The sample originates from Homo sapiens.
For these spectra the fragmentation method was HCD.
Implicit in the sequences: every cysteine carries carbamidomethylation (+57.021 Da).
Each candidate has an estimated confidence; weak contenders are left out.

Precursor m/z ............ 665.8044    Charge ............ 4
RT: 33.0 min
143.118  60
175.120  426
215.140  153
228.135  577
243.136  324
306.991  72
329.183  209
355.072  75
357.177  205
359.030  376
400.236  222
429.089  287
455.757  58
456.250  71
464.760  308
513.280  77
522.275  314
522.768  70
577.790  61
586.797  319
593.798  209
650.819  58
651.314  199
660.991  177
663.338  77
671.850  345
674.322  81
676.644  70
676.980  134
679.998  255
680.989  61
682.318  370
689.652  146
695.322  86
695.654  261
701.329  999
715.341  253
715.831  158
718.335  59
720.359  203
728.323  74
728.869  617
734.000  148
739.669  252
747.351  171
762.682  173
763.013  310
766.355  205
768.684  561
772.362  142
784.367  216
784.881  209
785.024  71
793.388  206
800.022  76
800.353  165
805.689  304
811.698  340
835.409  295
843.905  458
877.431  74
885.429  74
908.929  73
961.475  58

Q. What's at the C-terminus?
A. Residue: arginine (R).

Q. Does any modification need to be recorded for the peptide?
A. Yes, it has oxidation on M10.

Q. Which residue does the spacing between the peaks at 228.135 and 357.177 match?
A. The gap amounts to 129.042; the matching residue is glutamate (E) at residue mass 129.043.

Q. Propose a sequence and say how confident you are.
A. GGLESDGPNM[Oxidation]TENGLEDESRPQRR, 90%

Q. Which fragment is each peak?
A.
701.329 → y18+++
728.869 → y12++
228.135 → b3
768.684 → y20+++
843.905 → y14++
175.120 → y1
682.318 → y17+++
671.850 → y11++
811.698 → y21+++
243.136 → internal LE
586.797 → y9++
522.275 → y8++
464.760 → y7++
835.409 → y14-NH3++
739.669 → y19+++
400.236 → y6++
329.183 → a4
784.881 → y13-NH3++
793.388 → y13++
357.177 → b4
720.359 → y12-NH3++
215.140 → internal LE-CO
663.338 → y11-NH3++
908.929 → y15-NH3++
456.250 → y7-NH3++
577.790 → y9-H2O++
455.757 → y7-H2O++

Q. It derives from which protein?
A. RNA-binding protein FXR2 (FXR2, P51116), residues 562 to 585.

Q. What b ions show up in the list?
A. b3 and b4.

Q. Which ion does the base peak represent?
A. You are looking at y18+++ at m/z 701.329, which corresponds to the last 18 residues (GPNMTENGLEDESRPQRR), charge 3+.